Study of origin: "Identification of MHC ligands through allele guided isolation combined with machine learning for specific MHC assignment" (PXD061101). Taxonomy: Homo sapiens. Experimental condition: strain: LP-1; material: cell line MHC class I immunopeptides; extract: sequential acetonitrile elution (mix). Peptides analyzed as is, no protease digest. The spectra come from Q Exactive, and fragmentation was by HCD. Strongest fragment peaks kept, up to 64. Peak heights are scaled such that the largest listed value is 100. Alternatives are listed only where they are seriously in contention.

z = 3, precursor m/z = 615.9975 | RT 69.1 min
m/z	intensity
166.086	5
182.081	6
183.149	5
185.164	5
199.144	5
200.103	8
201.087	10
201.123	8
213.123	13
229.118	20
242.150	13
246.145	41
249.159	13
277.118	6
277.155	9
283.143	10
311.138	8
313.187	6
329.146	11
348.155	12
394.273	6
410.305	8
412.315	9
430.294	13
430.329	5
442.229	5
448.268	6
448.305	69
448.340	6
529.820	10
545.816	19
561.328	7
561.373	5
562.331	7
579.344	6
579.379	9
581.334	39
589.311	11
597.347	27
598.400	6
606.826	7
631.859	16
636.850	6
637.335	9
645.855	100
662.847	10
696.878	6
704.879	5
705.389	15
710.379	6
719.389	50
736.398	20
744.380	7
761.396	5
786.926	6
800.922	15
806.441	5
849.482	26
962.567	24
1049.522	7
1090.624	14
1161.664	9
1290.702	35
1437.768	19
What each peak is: int QA 200.103 | int AE 201.087 | y(2)-NH3 229.118 | int IQ 242.150 | y(2) 246.145 | int YL-CO 249.159 | int EF 277.118 | int YL 277.155 | int FY-CO 283.143 | int FY 311.138 | int IQA 313.187 | int QAE 329.146 | int AEF 348.155 | int IQAE 442.229 | b(9)++ 545.816 | b(10)++ 581.334 | b(11)-H2O++ 636.850 | b(5) 637.335 | b(11)++ 645.855 | b(12)-H2O++ 710.379 | b(12)++ 719.389 | b(6) 736.398 | b(13)++ 800.922 | b(7) 849.482 | b(8) 962.567 | b(9) 1090.624 | b(10) 1161.664 | b(11) 1290.702 | b(12) 1437.768
Potential peptides: {"IKEEHVIIQAEFYLN": "99%"}
Formula: C86H132N20O25; Monoisotopic mass: 1844.9672 Da; Intensity explained: 62%; Bond coverage: 9 of 14; Order taken from the database: I1-H5, L14-N15